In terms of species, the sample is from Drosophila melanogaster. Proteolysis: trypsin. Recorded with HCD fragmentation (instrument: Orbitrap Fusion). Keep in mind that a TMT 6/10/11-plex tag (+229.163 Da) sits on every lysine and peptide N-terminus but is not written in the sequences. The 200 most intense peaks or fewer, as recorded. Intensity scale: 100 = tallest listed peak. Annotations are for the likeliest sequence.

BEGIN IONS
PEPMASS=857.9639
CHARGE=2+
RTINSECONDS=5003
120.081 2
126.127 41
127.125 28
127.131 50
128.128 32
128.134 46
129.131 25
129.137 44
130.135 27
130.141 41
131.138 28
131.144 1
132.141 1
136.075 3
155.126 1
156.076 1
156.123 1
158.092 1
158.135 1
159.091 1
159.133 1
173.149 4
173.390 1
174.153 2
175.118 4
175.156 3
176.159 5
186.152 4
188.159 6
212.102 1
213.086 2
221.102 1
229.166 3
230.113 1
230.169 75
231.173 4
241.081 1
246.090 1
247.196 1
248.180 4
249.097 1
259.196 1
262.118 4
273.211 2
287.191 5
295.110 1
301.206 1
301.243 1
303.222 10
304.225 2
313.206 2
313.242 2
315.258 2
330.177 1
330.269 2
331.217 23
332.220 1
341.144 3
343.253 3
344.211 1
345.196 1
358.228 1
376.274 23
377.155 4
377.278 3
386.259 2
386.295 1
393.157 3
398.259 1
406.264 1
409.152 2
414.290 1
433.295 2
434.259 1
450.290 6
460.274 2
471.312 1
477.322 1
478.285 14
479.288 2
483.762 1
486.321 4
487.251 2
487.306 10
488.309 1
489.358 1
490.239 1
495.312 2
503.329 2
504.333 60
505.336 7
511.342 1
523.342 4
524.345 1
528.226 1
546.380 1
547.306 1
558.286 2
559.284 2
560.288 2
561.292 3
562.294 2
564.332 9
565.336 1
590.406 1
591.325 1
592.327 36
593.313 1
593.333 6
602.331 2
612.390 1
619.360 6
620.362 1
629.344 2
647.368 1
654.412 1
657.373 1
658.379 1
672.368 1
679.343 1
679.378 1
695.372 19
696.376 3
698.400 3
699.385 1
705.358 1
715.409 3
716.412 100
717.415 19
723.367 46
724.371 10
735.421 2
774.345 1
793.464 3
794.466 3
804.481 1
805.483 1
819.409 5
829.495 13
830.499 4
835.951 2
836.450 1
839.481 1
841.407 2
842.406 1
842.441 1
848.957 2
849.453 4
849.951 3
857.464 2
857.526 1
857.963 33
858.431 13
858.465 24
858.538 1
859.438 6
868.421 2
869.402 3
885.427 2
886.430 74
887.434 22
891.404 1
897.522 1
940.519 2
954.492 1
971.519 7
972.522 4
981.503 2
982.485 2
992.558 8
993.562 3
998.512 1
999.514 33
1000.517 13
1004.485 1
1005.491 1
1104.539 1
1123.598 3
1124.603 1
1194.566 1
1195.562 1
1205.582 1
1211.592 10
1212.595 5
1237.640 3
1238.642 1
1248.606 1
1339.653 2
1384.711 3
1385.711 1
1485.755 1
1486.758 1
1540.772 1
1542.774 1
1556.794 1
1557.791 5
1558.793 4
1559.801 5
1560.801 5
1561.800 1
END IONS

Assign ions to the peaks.
716.41 [y4], 230.17 [cleaved tag], 886.43 [b5], 504.33 [y2], 127.13 [reporter], 723.37 [b4], 128.13 [reporter], 129.14 [reporter], 126.13 [reporter], 130.14 [reporter], 592.33 [b3], 999.51 [b6], 857.96 [precursor^2], 128.13 [reporter], 127.13 [reporter], 131.14 [reporter], 130.14 [reporter], 129.13 [reporter], 858.47 [precursor^2 13C], 376.27 [y1], 331.22 [b1], 887.43 [b5 13C], 717.42 [y4 13C], 695.37 [a4], 478.29 [b2], 829.50 [y5], 1000.52 [b6 13C], 858.43 [a5], 487.31 [y2-NH3], 724.37 [b4 13C], 303.22 [a1], 1211.59 [b8], 564.33 [a3], 992.56 [y6], 971.52 [a6], 505.34 [y2 13C], 450.29 [a2], 593.33 [b3 13C], 859.44 [a5 13C], 619.36 [y3], 1212.60 [b8 13C], 231.17 [cleaved tag 13C], 486.32 [y2-H2O], 849.45 [precursor-NH3^2], 262.12 [internal FN], 972.52 [a6 13C], 830.50 [y5 13C], 696.38 [a4 13C], 1123.60 [y7], 849.95 [precursor-NH3^2 13C], 869.40 [b5-NH3], 341.14 [internal PDQ], 1237.64 [y8], 1384.71 [y9], 698.40 [y4-H2O], 393.16 [internal FNM], 993.56 [y6 13C], 377.28 [y1 13C], 136.08 [immonium Y], 409.15 [internal NMY], 120.08 [immonium F], 982.49 [b6-NH3], 479.29 [b2 13C], 460.27 [b2-H2O], 602.33 [y3-NH3], 848.96 [precursor-H2O^2], 868.42 [b5-H2O], 981.50 [b6-H2O], 213.09 [internal PD], 1339.65 [b9], 304.23 [a1 13C], 332.22 [b1 13C], 488.31 [y2-NH3 13C], 565.34 [a3 13C], 699.39 [y4-NH3], 246.09 [internal NM], 1385.71 [y9 13C], 620.36 [y3 13C], 1238.64 [y8 13C], 1124.60 [y7 13C], 295.11 [internal MY], 131.14 [reporter], 132.14 [reporter 13C], 705.36 [b4-H2O], 1194.57 [b8-NH3], 1195.56 [b8-NH3 13C]

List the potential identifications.
1) TFNMYIPDQK [99%]

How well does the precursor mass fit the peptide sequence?
Error -1.9 ppm vs. calculated m/z 857.9656.

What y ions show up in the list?
y1, y2, y3, y4, y5, y6, y7, y8 and y9.

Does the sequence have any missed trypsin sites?
No site was missed.